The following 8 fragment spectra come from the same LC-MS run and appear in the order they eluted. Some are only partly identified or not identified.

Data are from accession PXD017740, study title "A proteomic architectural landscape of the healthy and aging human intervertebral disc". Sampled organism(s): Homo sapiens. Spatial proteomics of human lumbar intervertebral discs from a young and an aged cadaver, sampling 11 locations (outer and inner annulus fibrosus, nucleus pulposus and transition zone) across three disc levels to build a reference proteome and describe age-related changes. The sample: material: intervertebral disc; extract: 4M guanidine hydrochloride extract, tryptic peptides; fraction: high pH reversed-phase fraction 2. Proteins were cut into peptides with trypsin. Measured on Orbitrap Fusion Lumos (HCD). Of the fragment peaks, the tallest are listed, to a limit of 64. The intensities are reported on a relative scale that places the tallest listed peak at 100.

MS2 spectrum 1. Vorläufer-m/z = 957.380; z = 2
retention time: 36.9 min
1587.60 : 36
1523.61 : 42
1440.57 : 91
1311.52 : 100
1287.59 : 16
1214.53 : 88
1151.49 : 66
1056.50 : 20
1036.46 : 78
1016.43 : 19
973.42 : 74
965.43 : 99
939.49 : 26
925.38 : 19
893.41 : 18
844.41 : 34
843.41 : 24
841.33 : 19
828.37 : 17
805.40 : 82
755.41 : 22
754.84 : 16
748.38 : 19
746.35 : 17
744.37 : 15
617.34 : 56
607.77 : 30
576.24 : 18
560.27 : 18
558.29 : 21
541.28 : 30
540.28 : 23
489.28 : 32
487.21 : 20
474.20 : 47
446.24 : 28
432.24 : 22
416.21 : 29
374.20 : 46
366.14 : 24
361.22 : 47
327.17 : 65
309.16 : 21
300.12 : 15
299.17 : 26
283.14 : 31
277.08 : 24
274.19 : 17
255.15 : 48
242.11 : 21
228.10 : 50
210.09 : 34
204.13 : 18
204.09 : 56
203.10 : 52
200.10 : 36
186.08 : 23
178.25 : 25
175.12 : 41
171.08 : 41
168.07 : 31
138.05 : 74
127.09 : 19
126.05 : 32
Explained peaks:
m/z 175.12: y1 +R
m/z 274.19: y2 +V
m/z 361.22: y3 +S
m/z 489.28: y4 +Q
m/z 617.34: y5 +Q
m/z 748.38: y6 +M
m/z 805.40: y7 +G
m/z 965.43: y8 +C(+57.02)
m/z 1036.46: y9 +A
m/z 1151.49: y10 +D
m/z 576.24: y10 2+
m/z 1311.52: y11 +C(+57.02)
m/z 1440.57: y12 +E
m/z 474.20: b4
Ranked matches:
* (+27.99)-NTVMEC(+57.02)DAC(+57.02)GMQQSVR	low
* NT(+27.99)VMEC(+57.02)DAC(+57.02)GMQQSVR	very low
Observed mass: 1912.745 Da

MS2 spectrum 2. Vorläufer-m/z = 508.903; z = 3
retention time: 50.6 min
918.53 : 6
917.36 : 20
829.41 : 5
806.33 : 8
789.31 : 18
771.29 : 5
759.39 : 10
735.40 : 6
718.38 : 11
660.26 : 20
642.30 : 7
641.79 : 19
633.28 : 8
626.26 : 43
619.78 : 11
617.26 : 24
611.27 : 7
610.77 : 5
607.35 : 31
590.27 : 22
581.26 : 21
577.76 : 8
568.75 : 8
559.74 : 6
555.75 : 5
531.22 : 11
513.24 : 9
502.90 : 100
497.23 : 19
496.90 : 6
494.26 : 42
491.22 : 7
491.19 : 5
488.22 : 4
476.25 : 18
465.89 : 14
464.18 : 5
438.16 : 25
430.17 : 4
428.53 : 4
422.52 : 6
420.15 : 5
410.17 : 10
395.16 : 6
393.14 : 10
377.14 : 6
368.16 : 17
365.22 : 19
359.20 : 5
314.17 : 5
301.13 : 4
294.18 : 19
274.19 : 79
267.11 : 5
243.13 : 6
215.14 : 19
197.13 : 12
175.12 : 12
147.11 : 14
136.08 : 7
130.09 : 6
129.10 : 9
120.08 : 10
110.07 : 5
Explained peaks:
m/z 147.11: y1 +K
m/z 294.18: y2 +F
m/z 365.22: y3 +A
m/z 494.26: y4 +E
m/z 607.35: y5 +I
m/z 735.40: y6 +Q
m/z 368.16: b3 +TEH
m/z 531.22: b4 +Y
m/z 660.26: b5 +E
m/z 789.31: b6 +E
m/z 395.16: b6 2+
m/z 917.36: b7 +Q
m/z 129.10: y1-H2O
m/z 130.09: y1-NH3
m/z 476.25: y4-H2O
m/z 718.38: y6-NH3
m/z 359.20: y6-H2O 2+
m/z 771.29: b6-H2O
m/z 502.90: precursor-NH3 3+
m/z 215.14: int(IE-CO)
m/z 243.13: int(IE)
m/z 267.11: int(EH)
m/z 301.13: int(HY)
m/z 314.17: int(IEA)
m/z 430.17: int(EHY)
m/z 110.07: imm(H)
m/z 120.08: imm(F)
m/z 136.08: imm(Y)
Ranked matches:
* TEHYEEQIEAFK as its M+1 isotope	fairly high
Modified residues: none; Observed mass: 1523.687 Da (M+1 peak)

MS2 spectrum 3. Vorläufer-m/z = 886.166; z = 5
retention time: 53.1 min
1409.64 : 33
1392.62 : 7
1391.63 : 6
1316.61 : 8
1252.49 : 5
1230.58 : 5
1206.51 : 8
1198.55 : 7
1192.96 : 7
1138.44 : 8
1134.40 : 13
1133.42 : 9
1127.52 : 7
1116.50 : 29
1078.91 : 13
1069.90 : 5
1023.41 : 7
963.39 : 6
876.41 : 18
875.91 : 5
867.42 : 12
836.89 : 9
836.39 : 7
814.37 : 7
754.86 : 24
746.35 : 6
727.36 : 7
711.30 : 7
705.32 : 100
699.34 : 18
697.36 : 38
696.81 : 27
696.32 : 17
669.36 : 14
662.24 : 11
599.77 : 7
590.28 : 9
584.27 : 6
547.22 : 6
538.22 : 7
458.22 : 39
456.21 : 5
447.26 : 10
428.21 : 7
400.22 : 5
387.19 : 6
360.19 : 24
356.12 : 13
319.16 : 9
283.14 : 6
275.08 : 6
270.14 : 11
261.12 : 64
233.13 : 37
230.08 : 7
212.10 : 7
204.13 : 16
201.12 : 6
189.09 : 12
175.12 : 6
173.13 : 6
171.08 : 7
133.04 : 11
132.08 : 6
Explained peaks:
m/z 204.13: y2 +GK
m/z 319.16: y3 +D
m/z 447.26: y4 +K
m/z 699.34: y6 +HD
m/z 814.37: y7 +D
m/z 1127.52: y10 +NQA
m/z 1198.55: y11 +A
m/z 599.77: y11 2+
m/z 1409.64: y13 +PN
m/z 705.32: y13 2+
m/z 754.86: y14 2+ +V
m/z 836.39: y15 2+ +Y
m/z 590.28: y16 3+ +P
m/z 387.19: b4
m/z 547.22: b5 +C(+57.02)
m/z 662.24: b6 +D
m/z 1134.40: b10
m/z 1078.91: b19 2+
m/z 1192.96: b21 2+ +LD
m/z 1391.63: y13-H2O
m/z 1392.62: y13-NH3
m/z 696.32: y13-H2O 2+
m/z 696.81: y13-NH3 2+
m/z 746.35: y14-NH3 2+
m/z 875.91: y16-H2O 2+
m/z 1069.90: b19-H2O 2+
m/z 212.10: int(PN)
m/z 230.08: int(DN)
m/z 233.13: int(PY-CO)
m/z 261.12: int(PY)
m/z 275.08: int(NC(+57.02))
m/z 283.14: int(PNA)
m/z 360.19: int(PYV)
m/z 133.04: imm(C(cam))
m/z 836.89: y15 2+ M+1
Ranked matches:
* IGDTC(+57.02)DNN(+0.98)QDIDEDGHQNNLDNC(+57.02)PYVPNANQADHDKDGK	very low
* IGDTC(+57.02)DN(+0.98)NQDIDEDGHQNNLDNC(+57.02)PYVPNANQADHDKDGK	very low
* IGDTC(+57.02)DNNQDIDEDGHQNN(+0.98)LDNC(+57.02)PYVPNANQADHDKDGK	very low
* IGDTC(+57.02)DNNQDIDEDGHQN(+0.98)NLDNC(+57.02)PYVPNANQADHDKDGK	very low
Observed mass: 4425.794 Da

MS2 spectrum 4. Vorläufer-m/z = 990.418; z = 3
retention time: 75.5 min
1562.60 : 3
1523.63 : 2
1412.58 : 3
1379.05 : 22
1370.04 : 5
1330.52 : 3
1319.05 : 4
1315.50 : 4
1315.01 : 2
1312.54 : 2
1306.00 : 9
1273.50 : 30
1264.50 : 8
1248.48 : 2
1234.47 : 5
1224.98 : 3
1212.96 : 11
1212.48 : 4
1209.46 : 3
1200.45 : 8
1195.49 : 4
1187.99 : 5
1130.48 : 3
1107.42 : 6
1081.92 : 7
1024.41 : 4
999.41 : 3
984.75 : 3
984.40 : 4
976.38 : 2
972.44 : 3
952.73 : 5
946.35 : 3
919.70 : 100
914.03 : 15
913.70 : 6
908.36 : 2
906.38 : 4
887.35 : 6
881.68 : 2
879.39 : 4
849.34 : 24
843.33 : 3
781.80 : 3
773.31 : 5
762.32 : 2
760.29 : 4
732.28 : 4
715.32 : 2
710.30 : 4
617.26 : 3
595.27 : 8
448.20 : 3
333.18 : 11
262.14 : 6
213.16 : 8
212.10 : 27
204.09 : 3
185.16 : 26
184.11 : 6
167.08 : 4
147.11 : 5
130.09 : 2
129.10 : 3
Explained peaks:
m/z 147.11: y1 +K
m/z 262.14: y2 +D
m/z 333.18: y3 +A
m/z 448.20: y4 +D
m/z 595.27: y5 +F
m/z 710.30: y6 +D
m/z 1212.48: y10
m/z 906.38: y16 2+
m/z 999.41: y18 2+ +AD
m/z 1224.98: y22 2+
m/z 1273.50: y23 2+ +P
m/z 1330.52: y24 2+ +N
m/z 887.35: y24 3+
m/z 1379.05: y25 2+ +P
m/z 919.70: y25 3+
m/z 952.73: y26 3+ +V
m/z 213.16: b2 +LV
m/z 972.44: b9
m/z 715.32: b13 2+
m/z 879.39: b17 2+
m/z 1130.48: b21 2+
m/z 1187.99: b22 2+ +D
m/z 1319.05: b24 2+ +FD
m/z 129.10: y1-H2O
m/z 130.09: y1-NH3
m/z 1264.50: y23-H2O 2+
m/z 1370.04: y25-H2O 2+
m/z 185.16: a2
m/z 984.75: precursor-NH3 3+
Ranked matches:
* LVPNPGQEDADRDGVGDVC(+57.02)QDDFDADK with a sodium ion in place of a proton (+21.982 Da) (unlocalised)	fairly high
Protein: Cartilage oligomeric matrix protein (COMP, P49747); Observed mass: 2968.232 Da

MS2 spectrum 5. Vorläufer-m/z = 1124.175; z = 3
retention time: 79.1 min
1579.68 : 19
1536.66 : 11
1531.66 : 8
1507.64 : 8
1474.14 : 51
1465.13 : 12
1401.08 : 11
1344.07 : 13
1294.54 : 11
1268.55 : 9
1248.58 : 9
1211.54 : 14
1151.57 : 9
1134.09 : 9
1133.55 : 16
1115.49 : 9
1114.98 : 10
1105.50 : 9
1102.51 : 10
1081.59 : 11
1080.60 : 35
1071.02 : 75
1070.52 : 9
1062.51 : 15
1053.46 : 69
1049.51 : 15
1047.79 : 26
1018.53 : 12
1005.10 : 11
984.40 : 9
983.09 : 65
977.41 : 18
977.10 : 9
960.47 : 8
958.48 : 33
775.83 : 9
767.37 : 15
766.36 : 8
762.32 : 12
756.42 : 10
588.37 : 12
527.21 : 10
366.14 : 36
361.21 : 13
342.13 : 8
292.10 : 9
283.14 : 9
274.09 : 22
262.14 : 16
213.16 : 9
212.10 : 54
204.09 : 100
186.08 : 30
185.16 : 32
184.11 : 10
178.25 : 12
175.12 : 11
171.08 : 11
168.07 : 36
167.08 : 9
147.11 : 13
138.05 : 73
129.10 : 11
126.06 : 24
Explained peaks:
m/z 147.11: y1 +K
m/z 262.14: y2 +D
m/z 361.21: y3 +V
m/z 588.37: y5 +KV
m/z 756.42: y7 +AD(-18.01)
m/z 1018.53: y9 +FD
m/z 1133.55: y10 +D
m/z 1248.58: y11 +D
m/z 1536.66: y13 +C(+57.02)Q
m/z 1268.55: y23 2+
m/z 1474.14: y27 2+
m/z 1579.68: y29 2+ +PN
m/z 213.16: b2 +LV
m/z 129.10: y1-H2O
m/z 1465.13: y27-H2O 2+
m/z 1053.46: b20-NH3 2+
m/z 185.16: a2
m/z 283.14: int(PGQ)
m/z 527.21: int(PGQED)
Ranked matches:
* LVPNPGQEDADRDGVGDVC(+57.02)QDDFDAD(-18.01)KVVDK	very low
Observed mass: 3369.503 Da

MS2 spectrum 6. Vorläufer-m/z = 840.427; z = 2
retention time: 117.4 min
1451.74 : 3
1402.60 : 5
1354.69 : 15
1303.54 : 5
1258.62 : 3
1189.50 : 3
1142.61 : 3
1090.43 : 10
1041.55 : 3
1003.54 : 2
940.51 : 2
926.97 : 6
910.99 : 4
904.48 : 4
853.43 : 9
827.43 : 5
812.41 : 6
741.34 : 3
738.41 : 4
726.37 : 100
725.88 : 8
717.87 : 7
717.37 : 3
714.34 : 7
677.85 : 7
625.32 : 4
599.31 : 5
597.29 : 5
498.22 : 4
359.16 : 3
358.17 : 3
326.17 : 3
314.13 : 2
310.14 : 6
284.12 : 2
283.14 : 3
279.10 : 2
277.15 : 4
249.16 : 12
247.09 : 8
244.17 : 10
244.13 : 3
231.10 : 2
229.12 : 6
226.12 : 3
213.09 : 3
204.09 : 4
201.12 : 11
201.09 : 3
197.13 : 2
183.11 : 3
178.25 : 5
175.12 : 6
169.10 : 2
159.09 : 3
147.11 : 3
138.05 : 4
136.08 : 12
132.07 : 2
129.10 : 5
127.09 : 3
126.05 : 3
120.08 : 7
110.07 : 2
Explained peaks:
m/z 147.11: y1 +K
m/z 244.13: y2 +N(-17.03)
m/z 358.17: y3 +N
m/z 599.31: y5 +LQ
m/z 714.34: y6 +D
m/z 827.43: y7 +L
m/z 940.51: y8 +L
m/z 1041.55: y9 +T
m/z 1142.61: y10 +T
m/z 1354.69: y12 +PD
m/z 677.85: y12 2+
m/z 1451.74: y13 +P
m/z 726.37: y13 2+
m/z 229.12: b2 +DL
m/z 326.17: b3 +P
m/z 853.43: b8
m/z 129.10: y1-H2O
m/z 226.12: y2-H2O
m/z 717.37: y13-H2O 2+
m/z 717.87: y13-NH3 2+
m/z 201.12: a2
m/z 213.09: int(PD)
m/z 310.14: int(PPD)
m/z 314.13: int(PDT)
m/z 625.32: int(PPDTTL)
Ranked matches:
* DLPPDTTLLDLQNN(-17.03)K	medium
* DLPPDTTLLDLQN(-17.03)NK	very low
Observed mass: 1678.839 Da

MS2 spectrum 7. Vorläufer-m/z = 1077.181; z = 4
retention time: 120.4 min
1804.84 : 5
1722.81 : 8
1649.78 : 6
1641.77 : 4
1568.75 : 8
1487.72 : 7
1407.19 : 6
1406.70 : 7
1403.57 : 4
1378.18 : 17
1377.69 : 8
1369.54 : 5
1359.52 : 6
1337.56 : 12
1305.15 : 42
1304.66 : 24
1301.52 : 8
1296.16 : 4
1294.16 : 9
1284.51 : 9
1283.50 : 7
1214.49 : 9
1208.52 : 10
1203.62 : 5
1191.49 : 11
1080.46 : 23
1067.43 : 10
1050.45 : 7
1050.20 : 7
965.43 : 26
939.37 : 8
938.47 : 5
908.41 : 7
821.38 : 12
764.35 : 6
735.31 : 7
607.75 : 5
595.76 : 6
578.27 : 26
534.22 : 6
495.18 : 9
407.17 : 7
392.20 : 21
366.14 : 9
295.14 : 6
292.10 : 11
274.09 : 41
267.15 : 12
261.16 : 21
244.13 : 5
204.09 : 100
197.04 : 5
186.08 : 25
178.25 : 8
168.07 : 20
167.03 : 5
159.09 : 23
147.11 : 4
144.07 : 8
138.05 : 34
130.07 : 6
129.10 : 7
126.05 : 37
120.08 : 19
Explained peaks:
m/z 147.11: y1 +K
m/z 261.16: y2 +N
m/z 392.20: y3 +M
m/z 578.27: y4 +W
m/z 764.35: y5 +W
m/z 821.38: y6 +G
m/z 908.41: y7 +S
m/z 965.43: y8 +G
m/z 1080.46: y9 +D
m/z 1208.52: y10 +Q
m/z 1337.56: y11 +E
m/z 295.14: b2 +FF
m/z 735.31: b6
m/z 939.37: b8 +GM(+15.99)
m/z 1067.43: b9 +Q
m/z 534.22: b9 2+
m/z 1214.49: b10 +F
m/z 607.75: b10 2+
m/z 1301.52: b11 +S
m/z 129.10: y1-H2O
m/z 244.13: y2-NH3
m/z 1191.49: y10-NH3
m/z 595.76: y10-H2O 2+
m/z 1284.51: b11-NH3
m/z 267.15: a2
m/z 120.08: imm(F)
m/z 159.09: imm(W)
Ranked matches:
* FFTSHN(+0.98)GM(+15.99)QFSTWDNDNDKFEGNC(+57.02)AEQDGSGWWMNK as its M+1 isotope	very low
* FFTSHN(+0.98)GM(+15.99)QFSTWDNDNDKFEGN(+0.98)C(+57.02)AEQDGSGWWMNK	very low
* FFTSHN(+0.98)GM(+15.99)QFSTWDN(+0.98)DNDKFEGNC(+57.02)AEQDGSGWWMNK	very low
* FFTSHN(+0.98)GM(+15.99)QFSTWDNDN(+0.98)DKFEGNC(+57.02)AEQDGSGWWMNK	very low
Protein: Fibrinogen gamma chain (FGG, P02679); Observed mass: 4304.695 Da (M+1 peak)

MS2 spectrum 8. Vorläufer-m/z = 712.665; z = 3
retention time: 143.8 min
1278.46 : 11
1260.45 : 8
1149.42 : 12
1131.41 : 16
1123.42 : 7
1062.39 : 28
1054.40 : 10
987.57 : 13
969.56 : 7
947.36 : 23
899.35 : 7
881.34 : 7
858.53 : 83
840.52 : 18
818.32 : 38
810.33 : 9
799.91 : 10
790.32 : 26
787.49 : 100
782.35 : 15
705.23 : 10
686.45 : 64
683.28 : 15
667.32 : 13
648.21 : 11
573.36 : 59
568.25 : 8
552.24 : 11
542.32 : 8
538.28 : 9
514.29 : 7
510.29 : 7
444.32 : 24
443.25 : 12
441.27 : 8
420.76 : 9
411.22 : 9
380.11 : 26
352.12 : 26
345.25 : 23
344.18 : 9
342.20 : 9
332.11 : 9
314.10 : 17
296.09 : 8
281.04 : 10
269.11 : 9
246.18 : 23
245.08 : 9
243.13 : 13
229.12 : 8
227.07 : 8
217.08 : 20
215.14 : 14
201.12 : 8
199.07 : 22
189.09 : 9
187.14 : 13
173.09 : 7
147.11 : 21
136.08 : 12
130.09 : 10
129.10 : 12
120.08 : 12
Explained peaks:
m/z 147.11: y1 +K
m/z 246.18: y2 +V
m/z 345.25: y3 +V
m/z 444.32: y4 +V
m/z 573.36: y5 +E
m/z 686.45: y6 +L
m/z 787.49: y7 +T
m/z 858.53: y8 +A
m/z 987.57: y9 +E
m/z 281.04: b2 +C(+47.98)E
m/z 380.11: b3 +V
m/z 648.21: b5 +MH
m/z 705.23: b6 +G
m/z 818.32: b7 +I
m/z 947.36: b8 +E
m/z 1062.39: b9 +D
m/z 1149.42: b10 +S
m/z 1278.46: b11 +E
m/z 129.10: y1-H2O
m/z 130.09: y1-NH3
m/z 840.52: y8-H2O
m/z 420.76: y8-H2O 2+
m/z 969.56: y9-H2O
m/z 1131.41: b10-H2O
m/z 1260.45: b11-H2O
m/z 352.12: a3
m/z 790.32: a7
m/z 173.09: int(AT)
m/z 187.14: int(TL-CO)
m/z 189.09: int(SE-CO)
m/z 199.07: int(SE-H2O)
m/z 201.12: int(EV-CO)
m/z 215.14: int(TL)
m/z 217.08: int(SE)
m/z 227.07: int(ED-H2O)
m/z 229.12: int(EV)
m/z 243.13: int(IE)
m/z 245.08: int(ED)
m/z 269.11: int(MH)
m/z 314.10: int(EDS-H2O)
m/z 332.11: int(EDS)
m/z 342.20: int(LEV)
m/z 344.18: int(TLE)
m/z 441.27: int(LEVV)
m/z 443.25: int(TLEV)
Ranked matches:
* C(+47.98)EVMHGIEDSEATLEVVVK	fairly high
Modified residues: trioxidation on C1; Protein: Aggrecan core protein (ACAN, P16112); Observed mass: 2134.973 Da